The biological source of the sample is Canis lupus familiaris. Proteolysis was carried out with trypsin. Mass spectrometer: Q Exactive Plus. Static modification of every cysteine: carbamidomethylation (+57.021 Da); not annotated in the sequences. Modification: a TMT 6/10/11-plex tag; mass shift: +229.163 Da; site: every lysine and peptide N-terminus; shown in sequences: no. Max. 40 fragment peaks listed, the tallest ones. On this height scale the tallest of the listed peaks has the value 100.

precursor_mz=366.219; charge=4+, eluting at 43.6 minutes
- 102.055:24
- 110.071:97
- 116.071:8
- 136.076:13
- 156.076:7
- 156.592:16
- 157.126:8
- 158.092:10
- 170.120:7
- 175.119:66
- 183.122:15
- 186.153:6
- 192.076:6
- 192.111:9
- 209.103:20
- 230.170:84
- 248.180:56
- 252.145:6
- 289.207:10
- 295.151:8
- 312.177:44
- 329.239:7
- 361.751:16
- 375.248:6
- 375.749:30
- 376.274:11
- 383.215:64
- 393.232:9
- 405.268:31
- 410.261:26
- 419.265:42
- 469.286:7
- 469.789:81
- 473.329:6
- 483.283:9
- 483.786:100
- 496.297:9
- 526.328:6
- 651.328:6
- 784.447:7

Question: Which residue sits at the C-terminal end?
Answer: It is arginine (R).

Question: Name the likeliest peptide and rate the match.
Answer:
1) YKSEIAHR, probability 0.99

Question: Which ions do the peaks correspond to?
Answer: 102.055: imm(E) | 110.071: imm(H) | 136.076: imm(Y) | 156.592: y2(2+) | 158.092: y1-17 | 175.119: y1 | 192.111: y3(2+) | 209.103: int. AH | 230.170: whole tag | 295.151: y2-17 | 312.177: y2 | 375.749: b2(2+) | 383.215: y3 | 393.232: b1 | 410.261: b3-18(2+) | 419.265: b3(2+) | 483.786: b4(2+) | 496.297: y4